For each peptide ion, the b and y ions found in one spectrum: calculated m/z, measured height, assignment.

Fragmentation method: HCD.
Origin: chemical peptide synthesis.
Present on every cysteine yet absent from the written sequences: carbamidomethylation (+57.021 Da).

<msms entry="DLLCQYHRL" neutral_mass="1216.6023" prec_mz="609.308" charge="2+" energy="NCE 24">
<productMz>132.102 229.118 288.203 342.202 425.262 438.711 495.253 502.233 543.761 551.795 588.325 630.292 716.384 793.355 876.414 930.414 989.499</productMz>
<h>4 54 43 26 31 47 100 8 68 49 32 7 37 8 74 16 26</h>
<ann>"y1" "b2" "y2" "b3" "y3" "y6 2+" "y7 2+" "b4" "b8 2+" "y8 2+" "y4" "b5" "y5" "b6" "y6" "b7" "y7"</ann>
</msms>

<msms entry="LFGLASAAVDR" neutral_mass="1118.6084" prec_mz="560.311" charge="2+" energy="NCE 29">
<productMz>175.119 261.160 290.146 318.181 389.214 401.725 430.235 431.265 460.251 502.302 503.769 531.289 589.334 618.321 660.372 689.358 731.409 802.442 859.463 1006.532</productMz>
<h>7 24 2 40 10 1 1 4 10 2 4 12 1 44 1 70 1 11 100 11</h>
<ann>"y1" "b2" "y2" "b3" "y3" "y8 2+" "y9 2+" "b4" "y4" "b5" "y10 2+" "y5" "b6" "y6" "b7" "y7" "b8" "y8" "y9" "y10"</ann>
</msms>

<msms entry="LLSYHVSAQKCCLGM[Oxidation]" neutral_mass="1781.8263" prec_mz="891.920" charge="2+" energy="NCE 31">
<productMz>166.053 227.175 314.207 336.159 496.189 614.330 644.329 653.789 656.220 713.398 735.320 778.836 780.887 784.315 800.430 983.411 999.526 1070.443 1169.511</productMz>
<h>13 24 19 17 14 82 16 71 19 87 17 14 23 21 14 20 39 100 54</h>
<ann>"y1" "b2" "b3" "y3" "y4" "b5" "b11 2+" "y11 2+" "y5" "b6" "y12 2+" "y13 2+" "b13 2+" "y6" "b7" "y8" "b9" "y9" "y10"</ann>
</msms>

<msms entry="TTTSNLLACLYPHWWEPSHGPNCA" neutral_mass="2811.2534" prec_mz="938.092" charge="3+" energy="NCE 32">
<productMz>203.103 250.086 364.129 391.182 420.177 461.181 505.225 518.203 618.309 655.262 731.393 739.307 787.833 839.346 869.365 925.907 968.389 1005.922 1041.441 1097.983 1154.468 1211.546 1255.062 1305.586 1340.548 1477.607 1574.659 1850.807</productMz>
<h>44 13 5 2 2 33 7 57 15 33 2 18 33 100 12 5 20 17 33 24 35 4 3 4 35 13 59 2</h>
<ann>"b2" "y2" "y3" "b4" "y8 2+" "y4" "b5" "y5" "b6" "y6" "b7" "y12 2+" "y13 2+" "y8" "y14 2+" "y15 2+" "y9" "y16 2+" "y17 2+" "y18 2+" "y10" "y20 2+" "y21 2+" "y22 2+" "y11" "y12" "y13" "y15"</ann>
</msms>

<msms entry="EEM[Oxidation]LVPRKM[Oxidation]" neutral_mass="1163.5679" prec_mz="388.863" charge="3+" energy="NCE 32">
<productMz>166.053 274.155 294.148 323.689 380.231 406.128 450.249 453.749 518.270 547.302 646.370 759.455</productMz>
<h>7 48 3 25 6 4 4 5 1 100 12 5</h>
<ann>"y1" "y4 2+" "y2" "y5 2+" "y6 2+" "b3" "y3" "y7 2+" "y8 2+" "y4" "y5" "y6"</ann>
</msms>

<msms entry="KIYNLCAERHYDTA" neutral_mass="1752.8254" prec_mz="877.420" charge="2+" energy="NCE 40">
<productMz>191.103 242.186 405.250 606.252 762.353 891.396 962.433 1122.463 1235.547 1349.590 1512.654</productMz>
<h>20 36 61 52 57 35 35 100 50 26 21</h>
<ann>"y2" "b2" "b3" "y5" "y6" "y7" "y8" "y9" "y10" "y11" "y12"</ann>
</msms>

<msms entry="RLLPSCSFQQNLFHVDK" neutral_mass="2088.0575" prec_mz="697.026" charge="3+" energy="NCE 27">
<productMz>147.113 240.668 249.637 262.140 270.192 284.184 323.171 361.208 364.200 379.713 383.277 407.716 436.735 480.329 481.250 498.267 500.764 545.279 564.793 567.361 609.308 638.328 645.336 666.330 681.844 722.872 727.392 758.420 761.859 796.406 814.424 853.901 864.936 872.462 910.443 914.470 961.492 971.983 1000.521 1089.551 1128.580 1217.609 1275.648 1331.652 1362.680 1444.737 1591.805</productMz>
<h>22 4 2 39 8 8 3 33 1 1 100 9 5 3 7 54 7 8 6 26 17 9 55 24 6 24 35 32 3 39 83 10 23 52 1 12 53 24 47 29 26 7 7 5 6 4 6</h>
<ann>"y1" "b4 2+" "y4 2+" "y2" "b2" "b5 2+" "y5 2+" "y3" "b6 2+" "y6 2+" "b3" "b7 2+" "y7 2+" "b4" "b8 2+" "y4" "y8 2+" "b9 2+" "y9 2+" "b5" "b10 2+" "y10 2+" "y5" "b11 2+" "y11 2+" "b12 2+" "b6" "y6" "y12 2+" "b13 2+" "b7" "y14 2+" "b14 2+" "y7" "y15 2+" "b15 2+" "b8" "b16 2+" "y8" "b9" "y9" "b10" "y10" "b11" "y11" "b12" "b13"</ann>
</msms>

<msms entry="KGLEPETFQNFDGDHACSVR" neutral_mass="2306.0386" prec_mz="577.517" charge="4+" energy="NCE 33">
<productMz>175.119 274.187 299.208 327.676 361.219 365.177 378.200 422.690 428.250 451.201 508.714 521.250 525.303 582.249 592.287 639.270 654.346 703.299 729.346 755.393 776.833 827.357 844.373 901.394 902.462 1016.421 1017.437 1030.520 1144.563 1163.490</productMz>
<h>29 9 7 2 19 41 8 7 73 78 78 52 15 75 79 81 67 20 56 100 7 4 8 48 43 42 22 11 3 8</h>
<ann>"y1" "y2" "b3" "b6 2+" "y3" "y6 2+" "b7 2+" "y7 2+" "b4" "y8 2+" "y9 2+" "y4" "b5" "y10 2+" "y5" "y11 2+" "b6" "y12 2+" "y6" "b7" "y13 2+" "y14 2+" "y7" "y8" "b8" "y9" "b18 2+" "b9" "b10" "y10"</ann>
</msms>

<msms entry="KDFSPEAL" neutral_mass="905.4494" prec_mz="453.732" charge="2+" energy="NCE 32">
<productMz>132.102 203.139 239.618 244.129 288.145 352.666 391.198 429.234 478.230 575.282 704.325 775.362</productMz>
<h>100 43 1 15 1 2 10 4 45 9 63 25</h>
<ann>"y1" "y2" "b4 2+" "b2" "b5 2+" "b6 2+" "b3" "y4" "b4" "b5" "b6" "b7"</ann>
</msms>